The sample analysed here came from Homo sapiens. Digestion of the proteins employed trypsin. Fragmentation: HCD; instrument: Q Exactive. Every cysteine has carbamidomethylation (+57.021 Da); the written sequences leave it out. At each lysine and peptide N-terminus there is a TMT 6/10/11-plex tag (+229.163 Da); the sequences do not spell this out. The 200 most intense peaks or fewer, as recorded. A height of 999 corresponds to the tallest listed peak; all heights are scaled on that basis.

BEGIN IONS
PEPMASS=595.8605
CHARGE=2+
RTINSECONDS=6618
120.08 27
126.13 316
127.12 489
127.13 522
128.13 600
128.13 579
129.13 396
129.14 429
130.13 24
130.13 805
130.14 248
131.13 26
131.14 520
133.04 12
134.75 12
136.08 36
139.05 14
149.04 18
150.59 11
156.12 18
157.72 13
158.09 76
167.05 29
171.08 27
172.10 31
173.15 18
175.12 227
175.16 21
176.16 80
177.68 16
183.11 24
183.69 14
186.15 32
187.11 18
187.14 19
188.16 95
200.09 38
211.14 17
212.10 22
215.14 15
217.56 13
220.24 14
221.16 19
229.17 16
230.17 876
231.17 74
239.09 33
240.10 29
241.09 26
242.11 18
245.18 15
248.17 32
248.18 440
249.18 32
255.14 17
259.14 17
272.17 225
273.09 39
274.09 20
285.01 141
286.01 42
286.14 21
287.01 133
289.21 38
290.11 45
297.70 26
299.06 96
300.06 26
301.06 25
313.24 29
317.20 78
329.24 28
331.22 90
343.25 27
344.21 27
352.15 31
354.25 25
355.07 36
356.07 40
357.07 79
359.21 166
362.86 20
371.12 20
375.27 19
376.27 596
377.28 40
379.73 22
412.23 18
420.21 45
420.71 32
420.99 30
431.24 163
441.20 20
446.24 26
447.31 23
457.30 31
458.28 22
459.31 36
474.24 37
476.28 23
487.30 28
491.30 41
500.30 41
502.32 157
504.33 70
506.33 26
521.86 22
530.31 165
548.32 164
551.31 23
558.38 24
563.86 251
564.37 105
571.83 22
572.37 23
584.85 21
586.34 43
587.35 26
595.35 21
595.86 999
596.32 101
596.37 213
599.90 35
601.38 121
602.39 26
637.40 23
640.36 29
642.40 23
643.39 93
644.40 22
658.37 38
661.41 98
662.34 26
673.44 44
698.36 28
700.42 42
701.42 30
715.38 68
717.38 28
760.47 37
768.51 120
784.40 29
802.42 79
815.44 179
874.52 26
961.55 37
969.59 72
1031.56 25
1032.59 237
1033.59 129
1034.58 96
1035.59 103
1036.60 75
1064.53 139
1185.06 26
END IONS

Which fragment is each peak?
126.13 reporter ion, 127.12 reporter ion, 127.13 reporter ion, 128.13 reporter ion, 128.13 reporter ion, 129.13 reporter ion, 129.14 reporter ion, 130.13 reporter ion, 130.13 reporter ion, 130.14 reporter ion, 131.13 reporter ion, 131.14 reporter ion, 230.17 cleaved tag, 231.17 cleaved tag M+1, 286.14 int(LGD), 289.21 a1, 317.20 b1, 376.27 y1, 377.28 y1 M+1, 431.24 b2, 491.30 y2, 502.32 a3, 530.31 b3, 548.32 y3, 595.86 prec 2+, 596.37 prec 2+ M+1, 643.39 b4, 644.40 b4 M+1, 661.41 y4, 700.42 b5, 701.42 b5 M+1, 760.47 y5, 815.44 b6, 874.52 y6

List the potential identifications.
SNVLGDK - 99%

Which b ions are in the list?
b1, b2, b3, b4, b5 and b6.

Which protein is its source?
Myeloid leukemia factor 1 (MLF1, P58340), residues 249 to 255.

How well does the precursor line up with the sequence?
The error is -0.7 ppm, given a calculated m/z of 595.8609.